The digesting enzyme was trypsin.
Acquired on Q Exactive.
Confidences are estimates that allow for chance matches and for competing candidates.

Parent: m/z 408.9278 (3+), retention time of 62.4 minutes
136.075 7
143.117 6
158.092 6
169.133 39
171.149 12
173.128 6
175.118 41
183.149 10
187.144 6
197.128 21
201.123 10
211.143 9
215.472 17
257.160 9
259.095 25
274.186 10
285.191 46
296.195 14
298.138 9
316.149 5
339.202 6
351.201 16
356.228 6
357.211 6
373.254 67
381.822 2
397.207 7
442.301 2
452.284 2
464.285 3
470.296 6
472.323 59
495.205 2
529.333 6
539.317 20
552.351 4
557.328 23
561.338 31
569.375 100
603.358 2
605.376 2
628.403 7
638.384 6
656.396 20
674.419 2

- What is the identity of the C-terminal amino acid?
  Arginine, symbol R.

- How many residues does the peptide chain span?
  11 residues long.

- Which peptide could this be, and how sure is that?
  KLN(+0.98)LSVPVVVR
How sure: near certain
Next best: none

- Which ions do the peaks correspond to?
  {"y1-17": 158.092, "int. VP-28": 169.133, "int. LS-28": 173.128, "y1": 175.118, "int. VP": 197.128, "int. LS": 201.123, "y2-17": 257.160, "y2": 274.186, "y5^2": 285.191, "int. VPV": 296.195, "int. N(+0.98)LS-18": 298.138, "int. N(+0.98)LS": 316.149, "b3-18": 339.202, "y3-17": 356.228, "b3": 357.211, "y3": 373.254, "a4": 442.301, "b4-18": 452.284, "b4": 470.296, "y4": 472.323, "a5": 529.333, "b5-18": 539.317, "y5-17": 552.351, "b5": 557.328, "y5": 569.375, "a6": 628.403, "b6-18": 638.384, "b6": 656.396}